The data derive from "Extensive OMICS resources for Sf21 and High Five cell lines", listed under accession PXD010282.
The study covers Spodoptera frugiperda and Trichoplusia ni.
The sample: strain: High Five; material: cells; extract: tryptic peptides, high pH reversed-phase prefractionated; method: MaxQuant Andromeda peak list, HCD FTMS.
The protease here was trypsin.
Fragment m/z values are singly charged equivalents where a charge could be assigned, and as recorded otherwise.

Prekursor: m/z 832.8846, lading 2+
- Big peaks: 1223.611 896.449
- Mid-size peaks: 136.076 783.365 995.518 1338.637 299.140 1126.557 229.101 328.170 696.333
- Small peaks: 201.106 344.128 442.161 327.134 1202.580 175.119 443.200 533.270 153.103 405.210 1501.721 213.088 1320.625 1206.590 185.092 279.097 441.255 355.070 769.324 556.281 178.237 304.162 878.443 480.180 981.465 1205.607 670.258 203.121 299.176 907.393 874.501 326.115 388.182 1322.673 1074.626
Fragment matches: immonium Y at 136.08, y1 at 175.12, int(DP-28) at 185.09, int(PM-28) at 201.11, int(DP) at 213.09, int(PM) at 229.10, int(YD) at 279.10, a2 at 299.14, y2 at 304.16, b2 at 327.13, int(PMV) at 328.17, int(DPM) at 344.13, y3-17 at 388.18, y3 at 405.21, int(PMVL) at 441.26, b3 at 442.16, y4 at 533.27, b5 at 670.26, y5 at 696.33, b6 at 769.32, y6 at 783.37, y7-18 at 878.44, y7 at 896.45, y8 at 995.52, y9 at 1126.56, y10-18 at 1205.61, y10-17 at 1206.59, y10 at 1223.61, y11-18 at 1320.63, y11 at 1338.64
Assignment: YYDPMVLSYQTER
Confidence: firm, 99%
Alternative assignments: -
PTMs: none
Monoisotopic mass: 1663.7552 Da
Mass error: -0.3 ppm
Share of listed intensity explained: 93%
Backbone bonds with an ion: 11 of 12
Protein: CCR4-NOT transcription complex subunit 1 (LOC113504324, A0A7E5WNX7)
Location: 1536-1548
Organism: Trichoplusia ni
Precursor neutral mass: 1663.755 Da
Residues the ladder does not order: none